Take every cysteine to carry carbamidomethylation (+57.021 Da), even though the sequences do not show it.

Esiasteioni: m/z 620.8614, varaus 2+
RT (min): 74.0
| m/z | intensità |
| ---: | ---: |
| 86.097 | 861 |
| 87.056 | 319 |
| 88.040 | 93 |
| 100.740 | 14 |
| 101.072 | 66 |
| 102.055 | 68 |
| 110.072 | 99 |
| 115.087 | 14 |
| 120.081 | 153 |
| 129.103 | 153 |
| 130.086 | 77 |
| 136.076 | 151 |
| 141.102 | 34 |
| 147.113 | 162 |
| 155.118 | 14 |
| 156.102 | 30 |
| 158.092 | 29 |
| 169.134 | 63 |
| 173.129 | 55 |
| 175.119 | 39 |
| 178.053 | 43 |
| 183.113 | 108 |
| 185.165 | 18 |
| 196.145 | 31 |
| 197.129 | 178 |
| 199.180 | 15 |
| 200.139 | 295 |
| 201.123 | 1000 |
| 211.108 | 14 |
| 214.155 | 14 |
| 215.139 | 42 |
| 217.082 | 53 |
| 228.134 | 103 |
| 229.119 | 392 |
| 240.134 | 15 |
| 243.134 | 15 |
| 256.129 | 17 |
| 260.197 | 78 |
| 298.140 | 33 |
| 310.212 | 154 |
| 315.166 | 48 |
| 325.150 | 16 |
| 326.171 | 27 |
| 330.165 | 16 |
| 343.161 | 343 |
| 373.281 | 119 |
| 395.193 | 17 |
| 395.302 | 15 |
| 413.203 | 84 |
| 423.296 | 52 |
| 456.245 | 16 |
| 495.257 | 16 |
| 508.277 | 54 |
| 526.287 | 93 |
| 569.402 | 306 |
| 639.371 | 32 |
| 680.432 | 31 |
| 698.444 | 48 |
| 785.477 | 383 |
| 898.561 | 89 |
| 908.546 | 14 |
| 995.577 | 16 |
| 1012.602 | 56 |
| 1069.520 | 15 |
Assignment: DLNISEPVLIK
Assignment confidence: 99%
Formula: C56H97N13O18
Theoretical neutral mass: 1239.7075 Da
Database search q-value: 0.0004
Matched peaks: 86.097 (immonium L/I), 87.056 (immonium N), 88.040 (a1), 102.055 (immonium E), 129.103 (y1-H2O), 130.086 (y1-NH3), 147.113 (y1), 169.134 (internal PV-CO), 197.129 (internal PV), 200.139 (internal LN-CO), 201.123 (a2), 211.108 (b2-H2O), 217.082 (internal SE), 228.134 (internal LN), 229.119 (b2), 260.197 (y2), 310.212 (internal PVL), 315.166 (a3), 325.150 (b3-H2O), 326.171 (internal EPV), 330.165 (internal ISE), 343.161 (b3), 373.281 (y3), 413.203 (internal SEPV), 423.296 (internal PVLI), 456.245 (b4), 569.402 (y5), 680.432 (y6-H2O), 698.444 (y6), 785.477 (y7), 898.561 (y8), 995.577 (y9-NH3), 1012.602 (y9)

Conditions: Digested with trypsin. For these measurements the instrument was Q Exactive.